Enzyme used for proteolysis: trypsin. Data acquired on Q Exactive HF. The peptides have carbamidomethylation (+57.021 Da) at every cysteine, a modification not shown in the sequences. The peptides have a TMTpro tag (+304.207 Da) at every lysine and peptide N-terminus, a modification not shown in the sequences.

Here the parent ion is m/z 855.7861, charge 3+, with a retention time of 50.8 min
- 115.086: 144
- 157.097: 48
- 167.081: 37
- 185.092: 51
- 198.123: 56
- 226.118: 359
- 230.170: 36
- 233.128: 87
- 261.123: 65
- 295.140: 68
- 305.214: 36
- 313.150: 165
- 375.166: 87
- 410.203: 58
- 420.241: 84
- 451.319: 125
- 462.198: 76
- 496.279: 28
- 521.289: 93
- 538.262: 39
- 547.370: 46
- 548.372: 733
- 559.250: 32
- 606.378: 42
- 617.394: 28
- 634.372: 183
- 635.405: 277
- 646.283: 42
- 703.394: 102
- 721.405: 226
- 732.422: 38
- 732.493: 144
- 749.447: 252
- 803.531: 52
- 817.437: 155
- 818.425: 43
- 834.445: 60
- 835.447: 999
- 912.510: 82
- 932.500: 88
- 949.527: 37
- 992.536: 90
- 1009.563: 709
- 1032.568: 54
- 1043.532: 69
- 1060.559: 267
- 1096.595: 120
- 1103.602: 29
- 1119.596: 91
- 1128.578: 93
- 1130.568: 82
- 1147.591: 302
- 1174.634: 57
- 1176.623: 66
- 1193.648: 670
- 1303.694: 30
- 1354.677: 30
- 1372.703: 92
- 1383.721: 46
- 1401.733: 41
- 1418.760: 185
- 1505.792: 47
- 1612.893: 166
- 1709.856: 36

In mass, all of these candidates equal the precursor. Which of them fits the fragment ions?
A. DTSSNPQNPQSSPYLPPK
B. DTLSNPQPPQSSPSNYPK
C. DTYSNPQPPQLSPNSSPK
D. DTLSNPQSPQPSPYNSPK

Select D (DTLSNPQSPQPSPYNSPK). In terms of matched b and y ions, the counts are 4 for A, 14 for B, 5 for C and 19 for D.

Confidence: 0.99
Peak annotations: 451.32 is y1, 548.37 is y2, 635.41 is y3, 749.45 is y4, 912.51 is y5, 1009.56 is y6, 1096.60 is y7, 1193.65 is y8, 1418.76 is y10, 1505.79 is y11, 420.24 is b1, 521.29 is b2, 634.37 is b3, 721.41 is b4, 835.45 is b5, 932.50 is b6, 1060.56 is b7, 1147.59 is b8, 1372.70 is b10, 617.39 is y3-H2O, 732.42 is y4-NH3, 992.54 is y6-NH3, 496.28 is y6-H2O++, 1176.62 is y8-NH3, 1303.69 is y9-H2O, 1401.73 is y10-NH3, 703.39 is b4-H2O, 818.43 is b5-NH3, 1043.53 is b7-NH3, 1130.57 is b8-NH3, 606.38 is a3, 1032.57 is a7, 1119.60 is a8, 157.10 is internal-SP-CO, 167.08 is internal-SP-H2O, 185.09 is internal-SP, 198.12 is internal-PQ-CO, 226.12 is internal-PQ, 233.13 is internal-PY-CO, 261.12 is internal-PY, 295.14 is internal-PQS-H2O, 313.15 is internal-PQS, 375.17 is internal-PYN, 410.20 is internal-PQSP, 462.20 is internal-SPYN, 538.26 is internal-PQSPQ, 559.25 is internal-PSPYN, 646.28 is internal-PSPYNS, 305.21 is cleaved tag